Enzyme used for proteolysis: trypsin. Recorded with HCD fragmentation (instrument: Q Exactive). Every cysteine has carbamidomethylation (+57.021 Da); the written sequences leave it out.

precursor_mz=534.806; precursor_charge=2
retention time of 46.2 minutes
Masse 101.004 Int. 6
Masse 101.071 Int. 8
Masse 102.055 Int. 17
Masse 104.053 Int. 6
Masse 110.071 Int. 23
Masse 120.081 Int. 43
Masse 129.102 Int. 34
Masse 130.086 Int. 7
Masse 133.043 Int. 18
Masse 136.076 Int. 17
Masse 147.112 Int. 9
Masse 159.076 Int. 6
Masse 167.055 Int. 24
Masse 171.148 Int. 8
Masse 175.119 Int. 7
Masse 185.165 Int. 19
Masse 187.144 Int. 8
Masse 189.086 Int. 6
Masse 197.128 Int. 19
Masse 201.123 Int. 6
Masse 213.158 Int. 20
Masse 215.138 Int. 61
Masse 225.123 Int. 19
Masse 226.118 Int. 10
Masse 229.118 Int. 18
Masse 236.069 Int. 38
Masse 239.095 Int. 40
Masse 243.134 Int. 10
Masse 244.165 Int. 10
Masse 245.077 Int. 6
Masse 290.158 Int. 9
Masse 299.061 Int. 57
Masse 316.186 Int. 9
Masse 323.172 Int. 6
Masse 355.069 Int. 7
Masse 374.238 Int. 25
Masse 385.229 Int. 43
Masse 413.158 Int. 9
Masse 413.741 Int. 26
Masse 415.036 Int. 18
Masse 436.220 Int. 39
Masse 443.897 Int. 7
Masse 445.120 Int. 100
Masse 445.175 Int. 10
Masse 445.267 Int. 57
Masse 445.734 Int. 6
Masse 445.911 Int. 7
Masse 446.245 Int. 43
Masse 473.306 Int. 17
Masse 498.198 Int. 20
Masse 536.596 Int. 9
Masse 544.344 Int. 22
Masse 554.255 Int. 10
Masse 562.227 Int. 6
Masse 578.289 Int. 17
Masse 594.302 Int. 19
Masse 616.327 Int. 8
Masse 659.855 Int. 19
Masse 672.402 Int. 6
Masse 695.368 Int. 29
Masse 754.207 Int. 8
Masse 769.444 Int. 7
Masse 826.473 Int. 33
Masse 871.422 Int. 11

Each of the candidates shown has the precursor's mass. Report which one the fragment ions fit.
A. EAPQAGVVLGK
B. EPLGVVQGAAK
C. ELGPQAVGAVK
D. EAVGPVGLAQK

C

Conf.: very strong, 99%
Matched peaks: 147.112 y_1, 374.238 y_4, 473.306 y_5, 544.344 y_6, 672.402 y_7, 385.229 y_8^2+, 826.473 y_9, 413.741 y_9^2+, 243.134 b_2, 695.368 b_7, 129.102 y_1-H2O, 130.086 y_1-NH3, 225.123 b_2-H2O, 578.289 b_6-H2O, 102.055 a_1, 215.138 a_2, 101.071 imm(Q)